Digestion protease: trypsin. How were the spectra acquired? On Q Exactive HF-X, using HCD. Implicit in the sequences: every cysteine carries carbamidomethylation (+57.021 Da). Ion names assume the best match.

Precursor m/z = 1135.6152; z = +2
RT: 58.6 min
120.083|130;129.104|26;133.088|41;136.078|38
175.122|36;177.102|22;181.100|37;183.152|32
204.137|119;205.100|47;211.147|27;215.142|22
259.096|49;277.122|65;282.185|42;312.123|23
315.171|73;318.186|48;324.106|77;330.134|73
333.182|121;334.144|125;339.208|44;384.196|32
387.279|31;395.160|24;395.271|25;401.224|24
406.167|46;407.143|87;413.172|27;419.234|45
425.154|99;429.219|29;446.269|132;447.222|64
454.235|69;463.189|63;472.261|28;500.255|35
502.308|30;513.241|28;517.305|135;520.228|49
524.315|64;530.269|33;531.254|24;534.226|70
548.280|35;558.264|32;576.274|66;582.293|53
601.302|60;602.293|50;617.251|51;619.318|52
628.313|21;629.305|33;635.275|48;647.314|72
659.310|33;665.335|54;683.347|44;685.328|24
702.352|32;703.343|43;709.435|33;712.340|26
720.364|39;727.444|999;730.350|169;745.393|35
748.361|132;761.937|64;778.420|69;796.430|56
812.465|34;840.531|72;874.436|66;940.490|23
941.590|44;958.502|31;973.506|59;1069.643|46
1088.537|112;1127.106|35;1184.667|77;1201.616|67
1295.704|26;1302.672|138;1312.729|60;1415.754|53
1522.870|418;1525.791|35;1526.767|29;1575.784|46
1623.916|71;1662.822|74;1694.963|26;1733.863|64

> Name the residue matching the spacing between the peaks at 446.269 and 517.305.
The spacing comes out at 71.036. That corresponds to alanine (A), residue mass 71.037.

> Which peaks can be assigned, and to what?
y2: 204.137
y3: 333.182
y4: 446.269
y5: 517.305
y7: 727.444
y8: 840.531
y10: 1069.643
y11: 1184.667
y12: 1312.729
y14: 1522.870
y14++: 761.937
y15: 1623.916
y15++: 812.465
y16: 1694.963
b3: 318.186
b5: 576.274
b6: 647.314
b7: 748.361
b9: 958.502
y1-H2O: 129.104
y3-H2O: 315.171
y7-H2O: 709.435
y12-NH3: 1295.704
b4-H2O: 429.219
b5-H2O: 558.264
b6-H2O: 629.305
b7-H2O: 730.350
b9-H2O: 940.490
b14-NH3: 1526.767
a5: 548.280
a6: 619.318
a7: 720.364
p-NH3++: 1127.106
PI-CO internal: 183.152
GF internal: 205.100
PI internal: 211.147
TI internal: 215.142
EE internal: 259.096
FE internal: 277.122
PLA internal: 282.185
EEA-H2O internal: 312.123
EEA internal: 330.134
GFE internal: 334.144
PIQ internal: 339.208
IPLA internal: 395.271
FEE internal: 406.167
PIQD internal: 454.235
GFEE internal: 463.189
PLALE internal: 524.315
PIQDQ internal: 582.293
PIQDQT internal: 683.347
F immonium: 120.083

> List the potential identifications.
1. LGFEEATPIQDQTIPLALEGK (prob. 99%)

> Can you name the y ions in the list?
y2, y3, y4, y5, y7, y8, y10, y11, y12, y14, y15 and y16.

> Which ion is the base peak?
m/z 727.444 is identified as y7, representing the last 7 residues (PLALEGK), charge 1+.

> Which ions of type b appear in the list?
b3, b5, b6, b7 and b9.

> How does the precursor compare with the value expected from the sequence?
The calculated m/z is 1135.5994, so the error is +13.9 ppm.